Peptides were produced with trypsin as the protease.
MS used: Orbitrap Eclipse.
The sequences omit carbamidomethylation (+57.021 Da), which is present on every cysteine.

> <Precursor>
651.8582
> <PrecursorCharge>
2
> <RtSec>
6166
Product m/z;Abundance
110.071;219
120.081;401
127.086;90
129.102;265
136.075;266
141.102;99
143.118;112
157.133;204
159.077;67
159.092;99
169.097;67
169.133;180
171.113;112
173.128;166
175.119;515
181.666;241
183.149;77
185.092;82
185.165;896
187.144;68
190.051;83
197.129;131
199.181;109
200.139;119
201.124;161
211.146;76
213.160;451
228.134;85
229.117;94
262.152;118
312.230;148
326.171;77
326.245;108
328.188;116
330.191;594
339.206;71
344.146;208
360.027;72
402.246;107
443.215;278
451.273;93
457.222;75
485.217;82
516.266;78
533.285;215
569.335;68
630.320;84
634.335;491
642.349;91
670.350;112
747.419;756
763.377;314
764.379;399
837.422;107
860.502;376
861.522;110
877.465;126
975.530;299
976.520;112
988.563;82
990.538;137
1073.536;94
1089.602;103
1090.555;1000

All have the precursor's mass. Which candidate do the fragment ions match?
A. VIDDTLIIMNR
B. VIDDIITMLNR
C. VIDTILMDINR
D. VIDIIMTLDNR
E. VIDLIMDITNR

The answer is B.

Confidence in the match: 99%
Fragment matches: y1 175.119; a2 185.165; int LN-CO 200.139; int ID-CO 201.124; b2 213.160; int LN 228.134; int ID 229.117; b3 328.188; int IDD 344.146; y3 402.246; b4 443.215; y4-NH3 516.266; y4 533.285; y5 634.335; y6 747.419; y7 860.502; y8 975.530; y9-NH3 1073.536; y9 1090.555